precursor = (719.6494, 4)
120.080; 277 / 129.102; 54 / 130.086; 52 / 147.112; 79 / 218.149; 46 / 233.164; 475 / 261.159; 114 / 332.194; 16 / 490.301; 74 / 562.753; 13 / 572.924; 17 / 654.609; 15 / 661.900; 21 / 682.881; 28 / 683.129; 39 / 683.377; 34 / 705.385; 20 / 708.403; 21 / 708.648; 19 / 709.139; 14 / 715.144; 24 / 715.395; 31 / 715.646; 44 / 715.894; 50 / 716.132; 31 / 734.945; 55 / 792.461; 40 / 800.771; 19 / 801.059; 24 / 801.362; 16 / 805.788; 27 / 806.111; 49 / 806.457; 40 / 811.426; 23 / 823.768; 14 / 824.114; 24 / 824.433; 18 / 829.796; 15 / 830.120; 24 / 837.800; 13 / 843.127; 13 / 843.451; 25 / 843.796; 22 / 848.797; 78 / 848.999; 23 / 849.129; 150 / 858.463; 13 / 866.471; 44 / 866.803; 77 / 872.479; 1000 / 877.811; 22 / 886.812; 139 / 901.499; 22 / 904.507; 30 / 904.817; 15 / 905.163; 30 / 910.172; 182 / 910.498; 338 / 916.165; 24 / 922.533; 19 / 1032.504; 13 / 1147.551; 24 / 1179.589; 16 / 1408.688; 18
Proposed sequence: FIAENSRDVFIDSGGVRRVAELLLAK
How sure: good
PTMs: none | Chemical formula: C128H211N37O38 | Calculated monoisotopic mass: 2874.5716 Da | Precursor mass error: -1.1 ppm | Share of listed intensity explained: 82% | Protein: Queuosine 5'-phosphate N-glycosylase/hydrolase (QNG1, Q5T6V5) | Species: Homo sapiens | Observed mass: 2874.568 Da | Residues the ladder does not order: N5-V9, S13-L22
Annotated peaks: y1 +K (147.112), y2 +A (218.149), y14++ (734.945), y14+++ (490.301), y15++ +D (792.461), y16++ +I (848.999), y17++ +F (922.533), y22+++ (805.788), y23+++ +E (848.797), y24+++ +A (872.479), y24++++ (654.609), y25+++ +I (910.172), y25++++ (682.881), b2 +FI (261.159), b3 +A (332.194), b9 (1032.504), b10 +F (1179.589), b22+++ (811.426), b23+++ +L (849.129), b24+++ +L (886.812), b25+++ +A (910.498), y1-H2O (129.102), y1-NH3 (130.086), a2 (233.164), precursor-H2O++++ (715.144), precursor-NH3++++ (715.395), Imm-F (120.080), y25++++ 13C (683.129), y25++++ 13C2 (683.377), precursor-NH3++++ 13C (715.646), precursor-NH3++++ 13C2 (715.894)

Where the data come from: Organism(s): Homo sapiens. Digest: trypsin. Peptides were fragmented with HCD.